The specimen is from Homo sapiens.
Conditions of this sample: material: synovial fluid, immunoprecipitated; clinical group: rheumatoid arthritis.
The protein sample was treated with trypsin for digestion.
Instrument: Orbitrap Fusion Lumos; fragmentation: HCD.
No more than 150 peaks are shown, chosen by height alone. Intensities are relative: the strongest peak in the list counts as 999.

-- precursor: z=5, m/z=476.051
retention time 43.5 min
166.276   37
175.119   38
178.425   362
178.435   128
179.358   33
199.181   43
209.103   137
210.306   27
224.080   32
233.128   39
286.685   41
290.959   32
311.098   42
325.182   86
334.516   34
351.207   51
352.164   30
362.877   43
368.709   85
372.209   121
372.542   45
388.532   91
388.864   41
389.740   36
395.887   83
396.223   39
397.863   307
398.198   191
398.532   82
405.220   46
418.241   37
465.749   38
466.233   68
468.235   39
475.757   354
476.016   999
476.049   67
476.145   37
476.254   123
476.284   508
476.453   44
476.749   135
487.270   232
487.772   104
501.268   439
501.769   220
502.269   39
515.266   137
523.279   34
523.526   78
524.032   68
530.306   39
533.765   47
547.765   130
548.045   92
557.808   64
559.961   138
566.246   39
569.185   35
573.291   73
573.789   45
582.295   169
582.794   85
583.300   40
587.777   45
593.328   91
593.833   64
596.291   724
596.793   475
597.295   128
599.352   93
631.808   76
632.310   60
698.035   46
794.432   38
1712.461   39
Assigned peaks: 175.119 -> y1, 209.103 -> b2, 286.685 -> y4++, 334.516 -> b9+++, 351.207 -> y5++, 352.164 -> int. HVD, 372.209 -> b10+++, 372.542 -> b10+++ 13C, 395.887 -> b11+++, 396.223 -> b11+++ 13C, 397.863 -> y9+++, 398.198 -> y9+++ 13C, 398.532 -> y9+++ 13C2, 466.233 -> y7++, 476.049 -> precursor^5, 476.254 -> precursor^5 13C, 476.453 -> precursor^5 13C2, 501.268 -> b9++, 501.769 -> b9++ 13C, 502.269 -> b9++ 13C2, 547.765 -> y8++, 557.808 -> b10++, 587.777 -> y9-NH3++, 593.328 -> b11++, 593.833 -> b11++ 13C, 596.291 -> y9++, 596.793 -> y9++ 13C, 597.295 -> y9++ 13C2, 631.808 -> y10++, 632.310 -> y10++ 13C
Possible identities: {"AHVDALRTHLAPYS[+27.9949]DELRQR": "uncertain"}